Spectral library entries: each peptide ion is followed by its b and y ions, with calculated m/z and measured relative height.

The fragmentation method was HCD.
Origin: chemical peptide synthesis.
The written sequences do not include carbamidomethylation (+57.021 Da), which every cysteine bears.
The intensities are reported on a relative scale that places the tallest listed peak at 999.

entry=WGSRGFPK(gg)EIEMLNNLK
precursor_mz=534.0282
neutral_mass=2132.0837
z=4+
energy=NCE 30
    974.53 <150> = y8
    861.45 <679> = y7
    788.38 <100> = b7
    732.41 <999> = y6
    721.89 <140> = y11++
    701.35 <180> = b11++
    691.33 <240> = b6
    649.68 <140> = y16+++
    636.83 <60> = b10++
    601.37 <899> = y5
    580.29 <140> = b9++
    549.28 <110> = b13+++
    515.76 <200> = b8++
    488.28 <659> = y4
    487.24 <200> = b4
    394.70 <110> = b7++
    374.24 <160> = y3
    366.71 <110> = y6++
    301.19 <100> = y5++
    260.20 <180> = y2
    147.11 <260> = y1

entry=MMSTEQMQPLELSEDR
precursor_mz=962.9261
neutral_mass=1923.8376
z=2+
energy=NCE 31
    1662.76 <40> = y14
    1575.73 <20> = y13
    1474.68 <50> = y12
    1345.64 <130> = y11
    1217.58 <290> = y10
    1086.54 <260> = y9
    967.37 <20> = b8
    958.48 <999> = y8
    861.43 <40> = y7
    839.31 <40> = b7
    748.35 <120> = y6
    708.27 <60> = b6
    619.30 <200> = y5
    580.21 <40> = b5
    506.22 <160> = y4
    419.19 <60> = y3
    350.12 <50> = b3
    290.15 <70> = y2
    263.09 <140> = b2
    175.12 <160> = y1

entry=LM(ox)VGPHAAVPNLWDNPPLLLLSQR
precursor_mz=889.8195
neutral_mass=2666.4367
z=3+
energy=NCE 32
    1631.80 <60> = b15
    1517.76 <50> = b14
    1451.80 <90> = y12
    1265.72 <360> = y11
    1216.65 <310> = b12
    1150.69 <300> = y10
    1103.57 <280> = b11
    1036.65 <999> = y9
    1026.54 <40> = b19++
    939.60 <839> = y8
    892.47 <899> = b9
    864.93 <30> = b16++
    842.55 <110> = y7
    816.40 <40> = b15++
    793.40 <210> = b8
    759.38 <40> = b14++
    729.46 <230> = y6
    722.37 <100> = b7
    701.87 <40> = b13++
    651.33 <40> = b6
    616.38 <240> = y5
    608.83 <140> = b12++
    575.85 <20> = y10++
    552.29 <190> = b11++
    518.83 <849> = y9++
    503.29 <170> = y4
    495.27 <40> = b10++
    470.30 <90> = y8++
    446.74 <50> = b9++
    390.21 <180> = y3
    303.18 <50> = y2
    261.13 <70> = b2
    175.12 <160> = y1

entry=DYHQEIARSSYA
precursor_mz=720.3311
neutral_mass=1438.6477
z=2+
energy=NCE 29
    1187.54 <40> = b10
    1161.56 <50> = y10
    1100.51 <10> = b9
    1024.51 <619> = y9
    1013.48 <20> = b8
    896.45 <460> = y8
    857.38 <30> = b7
    786.34 <60> = b6
    767.40 <220> = y7
    675.81 <110> = b11++
    673.26 <130> = b5
    662.82 <200> = y11++
    654.32 <250> = y6
    594.28 <160> = b10++
    583.28 <90> = y5
    581.29 <999> = y10++
    550.76 <50> = b9++
    544.22 <160> = b4
    507.24 <70> = b8++
    429.19 <30> = b7++
    416.16 <490> = b3
    253.12 <70> = y2

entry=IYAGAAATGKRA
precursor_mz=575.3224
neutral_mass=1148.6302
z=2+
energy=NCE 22
    1036.55 <60> = y11
    873.49 <749> = y10
    802.45 <350> = y9
    776.39 <10> = b9
    745.43 <110> = y8
    719.37 <30> = b8
    674.39 <330> = y7
    618.32 <70> = b7
    603.36 <290> = y6
    547.29 <140> = b6
    532.32 <180> = y5
    530.80 <130> = b11++
    518.78 <599> = y11++
    476.25 <110> = b5
    437.25 <999> = y10++
    431.27 <90> = y4
    405.21 <60> = b4
    401.73 <180> = y9++
    374.25 <20> = y3
    373.22 <10> = y8++
    348.19 <200> = b3
    277.15 <559> = b2
    246.16 <40> = y2

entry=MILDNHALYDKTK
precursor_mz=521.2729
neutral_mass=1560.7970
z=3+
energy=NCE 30
    1204.60 <20> = y10
    975.53 <20> = y8
    838.47 <130> = y7
    767.43 <110> = y6
    715.89 <330> = y12++
    659.34 <999> = y11++
    654.35 <80> = y5
    602.80 <190> = y10++
    545.29 <140> = y9++
    491.28 <30> = y4
    488.27 <50> = y8++
    473.24 <10> = b4
    376.26 <70> = y3
    248.16 <90> = y2
    245.13 <130> = b2
    147.11 <90> = y1